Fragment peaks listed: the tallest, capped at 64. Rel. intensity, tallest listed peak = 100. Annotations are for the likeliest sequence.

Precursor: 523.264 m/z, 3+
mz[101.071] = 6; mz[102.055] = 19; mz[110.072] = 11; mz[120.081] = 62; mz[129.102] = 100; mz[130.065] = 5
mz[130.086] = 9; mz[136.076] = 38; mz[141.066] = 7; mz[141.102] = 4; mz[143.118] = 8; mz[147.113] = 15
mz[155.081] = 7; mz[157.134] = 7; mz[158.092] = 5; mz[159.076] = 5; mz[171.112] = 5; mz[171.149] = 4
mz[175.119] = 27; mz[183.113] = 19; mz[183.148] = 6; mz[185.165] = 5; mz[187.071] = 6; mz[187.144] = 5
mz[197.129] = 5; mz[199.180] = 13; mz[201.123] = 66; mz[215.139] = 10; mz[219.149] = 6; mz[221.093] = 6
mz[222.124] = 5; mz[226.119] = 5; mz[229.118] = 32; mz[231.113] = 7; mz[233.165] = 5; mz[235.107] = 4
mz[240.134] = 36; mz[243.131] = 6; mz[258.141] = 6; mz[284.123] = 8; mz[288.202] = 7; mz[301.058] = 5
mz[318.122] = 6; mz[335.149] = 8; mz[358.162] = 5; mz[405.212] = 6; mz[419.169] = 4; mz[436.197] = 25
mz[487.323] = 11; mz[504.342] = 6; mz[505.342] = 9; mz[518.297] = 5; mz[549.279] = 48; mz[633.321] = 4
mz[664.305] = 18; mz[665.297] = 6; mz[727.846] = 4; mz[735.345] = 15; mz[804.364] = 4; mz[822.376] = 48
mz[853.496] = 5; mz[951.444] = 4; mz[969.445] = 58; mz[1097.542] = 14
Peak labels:
* 175.119 = y_1
* 335.149 = y_2
* 436.197 = y_3
* 549.279 = y_4
* 664.305 = y_5
* 735.345 = y_6
* 822.376 = y_7
* 969.445 = y_8
* 1097.542 = y_9
* 727.846 = y_12(2+)
* 229.118 = b_2
* 158.092 = y_1-17
* 318.122 = y_2-17
* 419.169 = y_3-17
* 804.364 = y_7-18
* 201.123 = a_2
* 141.066 = int(SA-18)
* 159.076 = int(SA)
* 187.071 = int(AD)
* 187.144 = int(LT-28)
* 197.129 = int(LT-18)
* 215.139 = int(LT)
* 235.107 = int(FS)
* 358.162 = int(DIE)
* 405.212 = int(EKF)
* 518.297 = int(IEKF)
* 102.055 = imm. E
* 120.081 = imm. F
Sequence: IDIEKFSADLTC(cam)R - 99%
Mods: carbamidomethylation on C12
Calculated mass: 1566.7712 Da
Source protein: Transcription elongation factor SPT6 (SUPT6H, Q7KZ85)
Location: 1270-1282
Protein's organism: Homo sapiens
Precursor neutral mass: 1566.770 Da
Order not shown by the fragments: I3-E4

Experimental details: Species sampled: Homo sapiens. Experimental condition: material: peripheral blood mononuclear cells; treatment: inflammatory stimulation; extract: nuclear proteins; method: Q Exactive LC-MS/MS. Enzyme: trypsin. Fragmentation technique: HCD.